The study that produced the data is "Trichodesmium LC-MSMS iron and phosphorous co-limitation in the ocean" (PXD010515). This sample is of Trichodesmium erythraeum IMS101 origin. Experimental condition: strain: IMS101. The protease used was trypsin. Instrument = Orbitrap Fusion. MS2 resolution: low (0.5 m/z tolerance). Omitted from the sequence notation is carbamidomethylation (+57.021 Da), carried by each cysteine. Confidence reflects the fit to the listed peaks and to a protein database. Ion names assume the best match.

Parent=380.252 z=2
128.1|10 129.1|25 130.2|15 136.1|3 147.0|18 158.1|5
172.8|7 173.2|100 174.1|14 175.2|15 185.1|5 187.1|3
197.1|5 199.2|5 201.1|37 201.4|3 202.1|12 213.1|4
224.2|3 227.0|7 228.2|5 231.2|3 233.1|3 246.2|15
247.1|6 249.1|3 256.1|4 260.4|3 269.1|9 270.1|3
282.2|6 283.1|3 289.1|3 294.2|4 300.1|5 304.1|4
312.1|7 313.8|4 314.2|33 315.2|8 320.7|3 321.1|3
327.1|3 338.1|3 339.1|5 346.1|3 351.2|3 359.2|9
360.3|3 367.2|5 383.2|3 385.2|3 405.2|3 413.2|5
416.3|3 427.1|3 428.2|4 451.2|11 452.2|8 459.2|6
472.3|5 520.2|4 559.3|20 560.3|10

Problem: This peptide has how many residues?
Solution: 7 residues long.

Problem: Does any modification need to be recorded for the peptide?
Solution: No modification to report.

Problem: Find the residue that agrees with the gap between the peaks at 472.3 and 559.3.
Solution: Difference 87.0, in line with serine (S) (residue mass 87.0).

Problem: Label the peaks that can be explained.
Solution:
147.0,y_1 +K
246.2,y_2 +V
359.2,y_3 +L
472.3,y_4 +L
559.3,y_5 +S
201.1,b_2 +TV
129.1,y_1-H2O
383.2,b_4-H2O
173.2,a_2
360.3,y_3 iso1

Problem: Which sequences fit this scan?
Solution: {"TVSLLVK": 0.99}

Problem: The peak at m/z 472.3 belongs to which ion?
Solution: The m/z 472.3 peak is y_4, meaning the last 4 residues (LLVK), charge 1+.

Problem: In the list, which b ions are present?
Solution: b2.

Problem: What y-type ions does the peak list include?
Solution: y1, y2, y3, y4 and y5.

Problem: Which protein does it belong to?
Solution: Chaperonin GroEL 1 (groEL1, Q119S1), residues 122 to 128.